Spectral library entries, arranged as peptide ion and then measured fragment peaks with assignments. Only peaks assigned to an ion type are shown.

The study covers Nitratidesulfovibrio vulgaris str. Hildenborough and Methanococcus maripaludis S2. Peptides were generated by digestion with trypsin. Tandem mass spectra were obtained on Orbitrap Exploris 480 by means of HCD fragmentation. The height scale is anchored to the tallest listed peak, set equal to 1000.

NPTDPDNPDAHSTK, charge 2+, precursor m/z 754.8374
110.072 (22) <immonium H>
129.103 (31) <y1-H2O+>
147.114 (28) <y1+>
184.109 (98) <a2+>
195.078 (78) <b2-NH3+>
199.108 (23) <internal PT>
212.104 (238) <b2+>
213.089 (37) <internal DP>
217.083 (25) <internal TD>
248.162 (35) <y2+>
295.140 (44) <b3-H2O+>
296.125 (111) <b3-NH3+>
313.151 (51) <b3+>
314.136 (167) <internal PTD>
327.131 (65) <internal PDN>
335.194 (100) <y3+>
410.169 (118) <b4-H2O+>
411.152 (118) <b4-NH3+>
428.180 (264) <b4+>
472.253 (105) <y4+>
532.247 (22) <y10-H2O++>
541.250 (295) <y10++>
543.291 (129) <y5+>
598.768 (52) <y11++>
640.278 (121) <y12-H2O++>
649.289 (62) <y12++>
688.810 (53) <y13-H2O++>
697.815 (324) <y13++>
745.831 (118) <precursor-H2O++>
746.326 (161) <precursor-NH3++>
869.415 (169) <y8+>
984.447 (73) <y9+>
1063.487 (89) <y10-H2O+>
1081.495 (1000) <y10+>
1174.488 (25) <b11+>
1178.516 (23) <y11-H2O+>
1179.496 (25) <y11-NH3+>
1196.524 (284) <y11+>
1279.550 (29) <y12-H2O+>
1297.575 (138) <y12+>
P(correct): 99%

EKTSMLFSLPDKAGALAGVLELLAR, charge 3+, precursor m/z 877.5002
104.054 (115) <immonium M>
120.081 (206) <immonium F>
175.120 (211) <y1+>
201.125 (153) <internal SL>
240.135 (505) <b2-H2O+>
246.158 (121) <y2+>
258.147 (137) <b2+>
341.184 (404) <b3-H2O+>
359.193 (171) <b3+>
540.280 (216) <internal PDKAGA>
559.258 (136) <b5-H2O+>
601.377 (264) <y5+>
672.349 (184) <b6-H2O+>
690.357 (178) <b6+>
691.433 (119) <y14++>
714.455 (459) <y6+>
797.473 (630) <y16++>
813.522 (162) <y7+>
854.017 (116) <y17++>
870.549 (1000) <y8+>
871.815 (290) <precursor-NH3+++>
897.531 (202) <y18++>
941.584 (945) <y9+>
971.069 (424) <y19++>
971.570 (551) <y19++ 13C>
1027.607 (335) <y20++>
1037.539 (319) <b9+>
1054.672 (415) <y10+>
1093.132 (159) <y21++>
1117.563 (168) <b10-NH3+>
1125.708 (142) <y11+>
1136.647 (272) <y22++>
1182.736 (513) <y12+>
1187.175 (386) <y23++>
1187.673 (697) <y23++ 13C>
1253.773 (297) <y13+>
1593.943 (204) <y16+>
P(correct): 99%

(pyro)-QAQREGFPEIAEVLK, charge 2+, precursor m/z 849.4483
102.055 (154) <immonium E>
120.081 (318) <immonium F>
129.103 (1000) <y1-H2O+>
130.086 (249) <y1-NH3+>
147.113 (597) <y1+>
157.134 (146) <internal IA-CO>
185.129 (133) <internal IA>
185.164 (184) <internal VL-CO>
199.108 (85) <internal PE-CO>
201.088 (85) <internal AE>
213.160 (111) <internal VL>
227.103 (143) <internal PE>
242.188 (90) <y2-H2O+>
260.198 (504) <y2+>
359.267 (212) <y3+>
431.195 (92) <internal EGFP>
488.309 (133) <y4+>
513.737 (155) <b9++>
540.270 (199) <internal PEIAE>
559.345 (115) <y5+>
570.279 (405) <b10++>
605.799 (349) <b11++>
772.373 (94) <a7+>
800.370 (782) <b7+>
898.529 (201) <y8+>
1026.465 (674) <b9+>
1139.545 (321) <b10+>
1210.592 (225) <b11+>
1311.636 (101) <a12+>
1339.633 (942) <b12+>
1410.705 (103) <a13+>
1438.699 (528) <b13+>
1523.792 (95) <a14+>
1551.771 (323) <b14+>
P(correct): 99%

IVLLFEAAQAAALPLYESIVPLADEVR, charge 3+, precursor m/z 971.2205
120.081 (196) <immonium F>
136.076 (200) <immonium Y>
175.120 (98) <y1+>
185.166 (97) <a2+>
213.160 (117) <b2+>
326.245 (96) <b3+>
374.209 (95) <internal PLY>
503.251 (157) <internal PLYE>
572.269 (127) <y5-NH3+>
799.436 (1000) <y7+>
857.500 (86) <b8+>
898.498 (568) <y8+>
985.562 (139) <b9+>
1011.594 (95) <y9+>
1056.610 (217) <b10+>
1098.619 (239) <y10+>
1127.634 (137) <b11+>
1198.688 (88) <b12+>
1227.656 (177) <y11+>
1228.647 (191) <y23-NH3++>
1600.856 (165) <y14+>
P(correct): 99%

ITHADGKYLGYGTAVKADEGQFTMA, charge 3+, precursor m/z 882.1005
104.053 (867) <immonium M>
110.072 (216) <immonium H>
120.081 (1000) <immonium F>
136.076 (157) <immonium Y>
205.101 (441) <internal TM-CO>
221.096 (868) <y2+>
231.113 (183) <internal FT-H2O>
233.096 (408) <internal TM>
249.124 (132) <internal FT>
322.144 (255) <y3+>
334.188 (166) <b3-H2O+>
352.199 (406) <b3+>
423.236 (237) <b4+>
500.272 (119) <b9++>
538.263 (352) <b5+>
610.309 (215) <b11++>
680.341 (121) <b13-H2O++>
689.349 (404) <b13++>
715.855 (191) <b14-H2O++>
723.377 (265) <b7+>
724.865 (315) <b14++>
774.398 (331) <b15++>
868.437 (147) <b8-H2O+>
873.958 (159) <b17++>
886.445 (188) <b8+>
931.481 (262) <b18++>
996.001 (168) <b19++>
999.528 (316) <b9+>
1024.517 (150) <b20++>
1056.551 (142) <b10+>
1079.542 (173) <b21-H2O++>
1088.547 (935) <b21++>
1153.557 (131) <b22-NH3++>
1162.076 (421) <b22++>
1203.594 (405) <b23-H2O++>
1212.600 (325) <b23++>
1219.617 (193) <b11+>
1547.787 (175) <b15+>
P(correct): 99%